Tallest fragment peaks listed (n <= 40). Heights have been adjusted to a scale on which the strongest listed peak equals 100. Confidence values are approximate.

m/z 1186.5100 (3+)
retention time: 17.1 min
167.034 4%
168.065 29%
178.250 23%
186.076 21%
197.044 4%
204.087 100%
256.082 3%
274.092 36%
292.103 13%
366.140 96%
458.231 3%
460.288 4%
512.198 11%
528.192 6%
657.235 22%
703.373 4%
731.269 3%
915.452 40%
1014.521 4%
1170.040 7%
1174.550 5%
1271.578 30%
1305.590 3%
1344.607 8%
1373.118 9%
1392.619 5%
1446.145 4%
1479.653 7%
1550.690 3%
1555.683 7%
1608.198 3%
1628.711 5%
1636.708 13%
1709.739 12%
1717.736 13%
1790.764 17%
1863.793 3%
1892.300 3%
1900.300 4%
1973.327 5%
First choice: GLTFQQNASSMC[+57.0215]VPDQDTAIR carrying about 1216 Da of N-glycan of unsettled composition, taking the precursor as the M+2 isotope peak (probable)
Marked peaks:
168.065: ox HexNAc-2H2O
186.076: ox HexNAc-H2O
204.087: ox HexNAc
366.140: ox HexHexNAc
458.231: y8²⁺
460.288: y4
528.192: ox Hex2HexNAc
703.373: y6
915.452: y8
1014.521: y9
1170.040: Y0²⁺
1174.550: y10
1271.578: Y1²⁺
1305.590: y11
1373.118: Y2²⁺
1392.619: y12
1479.653: y13
1550.690: y14
1636.708: b15

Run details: Taxon: Homo sapiens. The peptides result from digestion with trypsin. Mass spectrometer Orbitrap Fusion Lumos, fragmentation HCD.